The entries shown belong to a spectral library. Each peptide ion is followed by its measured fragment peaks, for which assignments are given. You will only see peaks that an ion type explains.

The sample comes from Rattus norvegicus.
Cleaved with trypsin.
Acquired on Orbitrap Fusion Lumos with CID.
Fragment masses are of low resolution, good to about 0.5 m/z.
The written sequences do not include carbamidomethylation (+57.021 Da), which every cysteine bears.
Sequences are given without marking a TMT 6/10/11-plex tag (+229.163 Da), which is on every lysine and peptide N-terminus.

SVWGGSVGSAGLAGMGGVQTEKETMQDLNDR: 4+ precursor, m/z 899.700
416.3: 8 b2,
602.3: 9 b3,
644.4: 18 b12++,
760.3: 13 y6,
774.1: 13 b15++,
785.4: 6 b6-H2O,
802.7: 22 b16++,
880.8: 10 b18++,
884.5: 13 b7-H2O,
891.3: 8 y7,
941.4: 6 b8-H2O,
959.6: 7 b8,
997.3: 57 y15++,
1025.9: 66 y16++,
1091.0: 7 y17++,
1119.9: 100 y18++,
1121.3: 46 y9,
1155.4: 26 y19++,
1240.5: 11 y21++
Reliability: confident

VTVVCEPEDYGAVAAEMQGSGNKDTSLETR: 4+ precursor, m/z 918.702
529.3: 16 b3,
628.4: 28 b4,
646.9: 15 y9++,
675.6: 49 y17+++ or y10++,
747.6: 68 y12++,
788.5: 19 b5,
803.5: 11 y7-H2O,
811.7: 37 y13++,
821.4: 13 y7,
877.2: 42 y14++,
889.5: 11 a6,
896.2: 28 b15++,
941.8: 52 y15++,
951.5: 60 b16-H2O++,
960.9: 16 b16++,
977.2: 91 y16++,
1012.8: 100 y17++,
1026.2: 12 b17++,
1062.3: 42 y18++,
1090.3: 8 b18++,
1097.8: 13 y19++,
1118.8: 33 b19++,
1126.4: 54 y20++,
1162.3: 10 b20++,
1258.7: 9 b9
Reliability: confident

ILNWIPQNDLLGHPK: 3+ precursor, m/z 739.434
376.3: 14 y1,
447.3: 11 y6++,
473.3: 92 y2,
474.3: 19 y2 isotope,
570.4: 12 b3,
610.4: 9 y3,
667.4: 35 y4,
668.3: 11 y4 isotope,
674.5: 77 y10++,
718.8: 57 b10++,
733.7: 12 parent-H2O+++,
756.5: 28 b4,
780.4: 14 y5,
869.5: 100 b5,
870.5: 40 b5 isotope,
872.7: 49 b13++,
1347.8: 10 y10,
1348.8: 9 y10 isotope,
1607.0: 12 b12
Reliability: confident

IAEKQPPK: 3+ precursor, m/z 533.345
315.3: 5 a1,
343.3: 11 b1,
376.2: 18 y1,
377.1: 3 y1 isotope,
450.8: 23 b4++,
473.3: 13 y2,
514.9: 100 b5++,
527.6: 41 parent-H2O+++,
543.4: 10 b3,
563.3: 4 b6++,
570.4: 38 y3,
571.3: 6 y3 isotope,
592.9: 11 y6++,
628.5: 53 y7++,
681.4: 4 y4-NH3,
1028.7: 4 b5
Reliability: confident